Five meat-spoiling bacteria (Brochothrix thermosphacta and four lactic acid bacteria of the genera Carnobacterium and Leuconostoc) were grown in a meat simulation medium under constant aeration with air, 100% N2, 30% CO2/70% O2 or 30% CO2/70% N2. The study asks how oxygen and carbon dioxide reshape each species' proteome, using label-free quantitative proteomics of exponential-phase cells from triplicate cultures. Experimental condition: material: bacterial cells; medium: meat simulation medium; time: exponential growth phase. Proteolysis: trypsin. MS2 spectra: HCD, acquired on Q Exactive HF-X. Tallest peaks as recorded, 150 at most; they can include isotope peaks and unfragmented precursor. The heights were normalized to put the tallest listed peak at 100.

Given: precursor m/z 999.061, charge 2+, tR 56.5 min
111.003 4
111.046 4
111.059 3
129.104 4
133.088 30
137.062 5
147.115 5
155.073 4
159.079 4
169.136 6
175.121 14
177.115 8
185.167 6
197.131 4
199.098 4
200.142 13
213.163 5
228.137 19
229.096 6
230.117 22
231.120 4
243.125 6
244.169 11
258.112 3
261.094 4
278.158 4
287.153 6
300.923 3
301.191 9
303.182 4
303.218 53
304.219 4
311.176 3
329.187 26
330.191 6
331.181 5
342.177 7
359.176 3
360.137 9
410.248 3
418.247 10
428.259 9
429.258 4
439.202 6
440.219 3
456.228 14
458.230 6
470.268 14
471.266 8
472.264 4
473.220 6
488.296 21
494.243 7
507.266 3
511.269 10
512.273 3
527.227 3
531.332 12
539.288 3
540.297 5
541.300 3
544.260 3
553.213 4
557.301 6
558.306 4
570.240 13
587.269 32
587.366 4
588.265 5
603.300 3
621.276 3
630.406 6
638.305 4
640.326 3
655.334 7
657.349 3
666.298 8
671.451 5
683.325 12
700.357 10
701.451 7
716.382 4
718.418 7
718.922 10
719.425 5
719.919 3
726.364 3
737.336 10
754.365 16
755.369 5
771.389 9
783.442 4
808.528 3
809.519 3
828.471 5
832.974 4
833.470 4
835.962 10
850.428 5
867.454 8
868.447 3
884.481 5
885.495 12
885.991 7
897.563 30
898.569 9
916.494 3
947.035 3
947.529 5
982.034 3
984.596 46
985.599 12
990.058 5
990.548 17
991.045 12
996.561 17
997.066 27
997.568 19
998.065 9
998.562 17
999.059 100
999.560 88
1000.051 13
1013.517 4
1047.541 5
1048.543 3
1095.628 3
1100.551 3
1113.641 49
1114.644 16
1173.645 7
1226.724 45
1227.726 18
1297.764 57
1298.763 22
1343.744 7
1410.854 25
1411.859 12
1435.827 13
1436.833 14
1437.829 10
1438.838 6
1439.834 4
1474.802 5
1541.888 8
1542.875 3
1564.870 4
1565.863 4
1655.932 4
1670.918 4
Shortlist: {"NLNNMLALESPVAVIDKR": "near certain, 99%"}
Modifications: none | Chemical formula: C86H149N25O27S | Monoisotopic mass: 1996.0775 Da | Explained intensity: 59% | Precursor neutral mass: 1996.107 Da | Stretches of unproven order: N1-L2, P11-A13
Fragment annotation: y1 +R = 175.121, y2 +K = 303.218, y3 +D = 418.247, y4 +I = 531.332, y5 +V = 630.406, y8 +PVA = 897.563, y9 +S = 984.596, y10 +E = 1113.641, y11 +L = 1226.724, y12 +A = 1297.764, y13 +L = 1410.854, y14 +M = 1541.888, y15 +N = 1655.932, y15^2 = 828.471, y16^2 +N = 885.495, b2 +NL = 228.137, b3 +N = 342.177, b4 +N = 456.228, b5 +M = 587.269, b6 +L = 700.357, b7 +A = 771.389, b8 +L = 884.481, b9 +E = 1013.517, b10 +S = 1100.551, y10-18 = 1095.628, b4-17 = 439.202, b5-17 = 570.240, b6-17 = 683.325, b7-17 = 754.365, b8-17 = 867.454, a2 = 200.142, prec-18^2 = 990.058, prec-17^2 = 990.548, prec^2 = 999.059, internal PV-28 = 169.136, internal VI-28 = 185.167, internal PV = 197.131, internal VI = 213.163, internal NN = 229.096, internal NNM = 360.137, internal MLAL = 429.258, internal LNNM = 473.220, y2 iso1 = 304.219, b7-17 iso1 = 755.369, y16^2 iso1 = 885.991, y8 iso1 = 898.569, y9 iso1 = 985.599, prec-17^2 iso1 = 991.045, prec^2 iso1 = 999.560, y10 iso1 = 1114.644, y11 iso1 = 1227.726, y12 iso1 = 1298.763, y13 iso1 = 1411.859
Probable co-eluting peptide: EAGAPVMGISNSAGGIVPIMK (2+, m/z 1000.04): y1 = 147.115, b3 = 258.112, y2 = 278.158, y4 = 488.296, y5 = 587.366, y12 = 1173.645, y15 = 1474.802, y17 = 1670.918